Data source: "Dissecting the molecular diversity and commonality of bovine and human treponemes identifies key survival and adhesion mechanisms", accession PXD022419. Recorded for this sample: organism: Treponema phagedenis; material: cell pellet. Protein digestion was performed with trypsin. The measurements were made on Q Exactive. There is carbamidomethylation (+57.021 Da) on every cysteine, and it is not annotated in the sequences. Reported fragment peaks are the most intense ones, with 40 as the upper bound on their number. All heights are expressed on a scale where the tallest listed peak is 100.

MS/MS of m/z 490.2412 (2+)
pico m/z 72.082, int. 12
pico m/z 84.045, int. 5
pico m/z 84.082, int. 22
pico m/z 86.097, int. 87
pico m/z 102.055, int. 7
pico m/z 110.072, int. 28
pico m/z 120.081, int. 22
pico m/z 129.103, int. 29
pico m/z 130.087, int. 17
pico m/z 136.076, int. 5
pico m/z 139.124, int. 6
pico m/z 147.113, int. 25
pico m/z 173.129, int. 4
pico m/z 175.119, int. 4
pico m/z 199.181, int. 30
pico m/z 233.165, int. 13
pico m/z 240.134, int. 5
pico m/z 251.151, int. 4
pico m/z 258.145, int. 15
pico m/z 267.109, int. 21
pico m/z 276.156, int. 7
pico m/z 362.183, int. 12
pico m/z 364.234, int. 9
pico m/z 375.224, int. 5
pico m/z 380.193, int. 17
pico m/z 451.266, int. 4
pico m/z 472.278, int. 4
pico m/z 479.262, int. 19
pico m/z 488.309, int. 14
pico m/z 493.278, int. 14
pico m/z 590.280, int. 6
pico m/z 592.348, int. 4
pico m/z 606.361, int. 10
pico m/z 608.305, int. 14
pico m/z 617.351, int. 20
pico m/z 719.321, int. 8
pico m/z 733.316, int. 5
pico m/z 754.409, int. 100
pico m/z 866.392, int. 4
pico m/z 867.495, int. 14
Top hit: LFEADEQK, probability 0.99
PTMs: none
Monoisotopic mass: 978.4658 Da
Matched intensity: 40%
Bond coverage: 4 of 7
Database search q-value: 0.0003
Residues whose order the peaks leave open: A4-Q7
Fragment annotation: [(147.113, "y1"), (590.280, "y5"), (719.321, "y6"), (866.392, "y7"), (129.103, "y1-H2O"), (130.087, "y1-NH3"), (258.145, "y2-NH3"), (233.165, "a2"), (84.045, "E-H2O immonium"), (84.082, "K-NH3 immonium"), (86.097, "L/I immonium"), (102.055, "E immonium"), (120.081, "F immonium")]
Probably mixed in: LIHELVEK (2+), giving y2 276.156, b3 364.234, y3 375.224, y4 488.309, b4 493.278, b5 606.361, y5 617.351, y6 754.409, y7 867.495